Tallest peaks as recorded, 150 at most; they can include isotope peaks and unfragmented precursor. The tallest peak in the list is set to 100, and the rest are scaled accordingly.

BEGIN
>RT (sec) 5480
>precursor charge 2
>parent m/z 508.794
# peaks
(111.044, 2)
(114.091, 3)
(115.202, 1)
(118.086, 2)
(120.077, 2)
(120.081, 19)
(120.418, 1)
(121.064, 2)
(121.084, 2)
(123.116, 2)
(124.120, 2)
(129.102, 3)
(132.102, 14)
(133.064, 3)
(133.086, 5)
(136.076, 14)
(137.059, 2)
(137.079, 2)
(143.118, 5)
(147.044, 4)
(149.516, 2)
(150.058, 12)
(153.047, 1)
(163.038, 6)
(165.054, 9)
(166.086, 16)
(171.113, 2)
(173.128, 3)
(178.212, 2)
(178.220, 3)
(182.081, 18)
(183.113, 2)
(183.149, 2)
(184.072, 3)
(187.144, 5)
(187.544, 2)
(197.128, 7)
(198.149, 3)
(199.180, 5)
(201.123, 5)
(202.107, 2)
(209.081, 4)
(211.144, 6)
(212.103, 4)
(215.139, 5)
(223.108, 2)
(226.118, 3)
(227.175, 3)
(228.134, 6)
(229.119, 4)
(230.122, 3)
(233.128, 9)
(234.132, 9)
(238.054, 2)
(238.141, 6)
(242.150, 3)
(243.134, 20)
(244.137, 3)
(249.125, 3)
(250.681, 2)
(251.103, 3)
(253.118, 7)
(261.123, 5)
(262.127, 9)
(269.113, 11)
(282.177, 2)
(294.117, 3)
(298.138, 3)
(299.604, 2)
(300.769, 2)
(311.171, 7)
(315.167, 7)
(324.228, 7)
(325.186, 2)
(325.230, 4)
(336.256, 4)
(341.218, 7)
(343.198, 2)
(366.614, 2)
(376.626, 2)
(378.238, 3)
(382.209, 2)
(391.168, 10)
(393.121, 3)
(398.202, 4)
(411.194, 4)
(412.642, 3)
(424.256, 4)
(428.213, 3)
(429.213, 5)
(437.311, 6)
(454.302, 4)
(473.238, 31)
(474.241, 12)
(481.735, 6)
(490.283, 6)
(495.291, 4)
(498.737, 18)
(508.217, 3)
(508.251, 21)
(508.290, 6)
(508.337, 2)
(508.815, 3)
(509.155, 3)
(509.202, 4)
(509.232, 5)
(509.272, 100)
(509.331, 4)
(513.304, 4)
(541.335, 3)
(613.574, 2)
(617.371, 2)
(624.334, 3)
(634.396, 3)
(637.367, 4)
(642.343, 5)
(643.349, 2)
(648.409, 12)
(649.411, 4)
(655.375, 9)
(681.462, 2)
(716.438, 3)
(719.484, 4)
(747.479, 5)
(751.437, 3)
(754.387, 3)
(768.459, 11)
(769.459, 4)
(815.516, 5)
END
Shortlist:
  VQILSNLVM: 90%
Modifications: none
Molecular formula: C45H81N11O13S
Calculated mass: 1015.5736 Da
Intensity explained: 9%
Backbone bonds with an ion: 7 of 8
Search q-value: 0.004
Observed mass: 1015.573 Da
Labelled peaks:
150.058	y_1
249.125	y_2
228.134	b_2
341.218	b_3
454.302	b_4
541.335	b_5
655.375	b_6
768.459	b_7
637.367	b_6-H2O
751.437	b_7-NH3
769.459	b_7 M+1

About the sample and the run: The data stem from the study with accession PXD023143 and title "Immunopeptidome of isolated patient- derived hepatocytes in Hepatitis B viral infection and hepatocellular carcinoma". Species sampled: Homo sapiens. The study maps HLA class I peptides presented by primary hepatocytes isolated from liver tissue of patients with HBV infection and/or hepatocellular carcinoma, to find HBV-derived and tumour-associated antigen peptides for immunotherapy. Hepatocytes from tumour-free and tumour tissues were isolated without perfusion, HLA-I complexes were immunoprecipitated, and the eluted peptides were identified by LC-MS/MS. The sample: extract: HLA-I bound peptides (immunoprecipitation). Enzyme field: none; sample not digested. Instrument = Orbitrap Fusion Lumos; fragmentation = HCD.